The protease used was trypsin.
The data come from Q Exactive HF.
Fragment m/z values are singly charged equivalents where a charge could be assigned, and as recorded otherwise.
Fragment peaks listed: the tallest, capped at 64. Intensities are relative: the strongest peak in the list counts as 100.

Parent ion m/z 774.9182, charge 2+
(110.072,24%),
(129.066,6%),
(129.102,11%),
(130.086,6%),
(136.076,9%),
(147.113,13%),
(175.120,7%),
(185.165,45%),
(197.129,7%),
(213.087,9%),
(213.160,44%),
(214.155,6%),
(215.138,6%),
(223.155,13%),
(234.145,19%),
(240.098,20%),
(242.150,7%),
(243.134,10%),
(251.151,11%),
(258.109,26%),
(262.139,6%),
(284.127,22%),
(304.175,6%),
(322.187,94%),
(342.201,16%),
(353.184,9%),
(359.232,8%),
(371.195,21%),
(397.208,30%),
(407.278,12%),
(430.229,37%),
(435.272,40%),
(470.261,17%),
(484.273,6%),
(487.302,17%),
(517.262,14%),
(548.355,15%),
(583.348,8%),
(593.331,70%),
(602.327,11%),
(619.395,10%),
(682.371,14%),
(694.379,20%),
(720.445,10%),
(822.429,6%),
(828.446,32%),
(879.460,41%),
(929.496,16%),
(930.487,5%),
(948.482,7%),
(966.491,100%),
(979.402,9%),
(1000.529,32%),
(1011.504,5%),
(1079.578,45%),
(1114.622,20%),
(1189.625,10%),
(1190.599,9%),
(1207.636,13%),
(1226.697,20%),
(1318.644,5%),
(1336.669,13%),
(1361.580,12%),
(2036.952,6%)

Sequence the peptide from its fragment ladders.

A precursor at m/z 774.9182 with charge 2+ means a neutral mass of 1547.822 Da.

y ladder, read from the C-terminal end, beginning with water plus a proton (19.018):
y1 147.113: +128.095 = K
y2 234.145: +87.032 = S
y3 397.208: +163.063 = Y
y5 593.331: +196.123 = possibly P + V
y6 694.379: +101.048 = T
y7 822.429: +128.050 = Q
y8 879.460: +57.031 = G
y9 966.491: +87.031 = S
y10 1079.578: +113.087 = L/I
y11 1207.636: +128.058 = Q
y12 1336.669: +129.033 = E
The whole peptide (MH+) lies 212.16 above the last y ion, matching possibly L/I + V

b-ion ladder, read starting at the N-terminus, from a single proton (1.007):
b2 213.160: +212.153 = possibly L/I + V
b3 342.201: +129.041 = E
b4 470.261: +128.060 = Q
b5 583.348: +113.087 = L/I

These singly charged ions give only part of the sequence: [212.153]EQLSGQT[196.123]YSK. L stands for leucine or isoleucine, which have the same mass.

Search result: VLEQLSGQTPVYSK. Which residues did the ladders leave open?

The gap of 212.153 is VL, calculated 212.152.
The gap of 196.123 is PV, calculated 196.121.
Total: 1547.820 Da calculated, 1547.822 Da from the precursor.

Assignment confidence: very high, 99%
Fragment assignments: {"147.113": "y1", "234.145": "y2", "397.208": "y3", "593.331": "y5", "694.379": "y6", "822.429": "y7", "879.460": "y8", "966.491": "y9", "1079.578": "y10", "1207.636": "y11", "1336.669": "y12", "213.160": "b2", "342.201": "b3", "470.261": "b4", "583.348": "b5", "129.102": "y1-H2O", "130.086": "y1-NH3", "948.482": "y9-H2O", "1189.625": "y11-H2O", "1190.599": "y11-NH3", "185.165": "a2", "197.129": "internal PV", "214.155": "internal QL-CO", "215.138": "internal LE-CO", "240.098": "internal EQ-H2O", "242.150": "internal QL", "243.134": "internal LE", "258.109": "internal EQ", "353.184": "internal LEQ-H2O", "371.195": "internal LEQ", "484.273": "internal LEQL", "136.076": "imm. Y"}